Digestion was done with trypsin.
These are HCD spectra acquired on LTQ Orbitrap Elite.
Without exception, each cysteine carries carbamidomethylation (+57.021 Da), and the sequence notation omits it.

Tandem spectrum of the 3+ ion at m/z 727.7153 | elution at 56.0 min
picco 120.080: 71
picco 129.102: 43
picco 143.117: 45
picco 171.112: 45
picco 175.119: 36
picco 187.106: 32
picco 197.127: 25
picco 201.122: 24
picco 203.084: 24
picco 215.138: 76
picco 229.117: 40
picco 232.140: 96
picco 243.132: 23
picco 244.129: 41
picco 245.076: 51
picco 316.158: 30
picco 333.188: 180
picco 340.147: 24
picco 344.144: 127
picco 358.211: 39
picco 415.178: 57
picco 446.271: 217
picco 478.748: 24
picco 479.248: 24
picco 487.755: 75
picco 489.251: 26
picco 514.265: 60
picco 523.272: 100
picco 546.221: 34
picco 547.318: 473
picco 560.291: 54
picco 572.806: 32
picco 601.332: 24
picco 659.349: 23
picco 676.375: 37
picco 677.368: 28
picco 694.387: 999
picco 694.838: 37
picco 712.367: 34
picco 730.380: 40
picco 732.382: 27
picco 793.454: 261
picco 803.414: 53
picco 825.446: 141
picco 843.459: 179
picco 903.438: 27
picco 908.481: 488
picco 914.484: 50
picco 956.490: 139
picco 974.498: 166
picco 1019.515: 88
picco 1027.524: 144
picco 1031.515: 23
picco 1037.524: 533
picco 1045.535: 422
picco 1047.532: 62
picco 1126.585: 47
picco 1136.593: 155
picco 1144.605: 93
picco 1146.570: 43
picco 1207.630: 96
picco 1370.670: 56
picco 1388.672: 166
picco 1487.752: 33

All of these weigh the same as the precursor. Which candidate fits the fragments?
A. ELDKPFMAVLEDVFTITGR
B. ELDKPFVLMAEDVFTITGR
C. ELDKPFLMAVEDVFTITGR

C; ELDKPFLMAVEDVFTITGR. Matched b and y ions: 17 for A, 16 for B and 23 for C.

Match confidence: high
Peak labels:
120.080,immonium F
143.117,internal-AV-CO
171.112,internal-AV
175.119,y1
201.122,internal-LD-CO
203.084,internal-MA
215.138,a2
229.117,internal-LD
232.140,y2
243.132,b2
244.129,internal-DK
245.076,internal-ED
316.158,y3-NH3
333.188,y3
340.147,b3-H2O
344.144,internal-VED
358.211,internal-PFL
446.271,y4
478.748,b8-H2O²⁺
479.248,b8-H2O²⁺ isotope
487.755,b8²⁺
489.251,internal-PFLM
514.265,b9-H2O²⁺
523.272,b9²⁺
547.318,y5
560.291,y10-NH3²⁺
572.806,b10²⁺
676.375,y6-H2O
694.387,y6
694.838,b12²⁺
712.367,b6-H2O
730.380,b6
793.454,y7
825.446,b7-H2O
843.459,b7
908.481,y8
956.490,b8-H2O
974.498,b8
1019.515,y9-H2O
1027.524,b9-H2O
1037.524,y9
1045.535,b9
1126.585,b10-H2O
1136.593,y10
1144.605,b10
1207.630,y11
1370.670,b12-H2O
1388.672,b12
1487.752,b13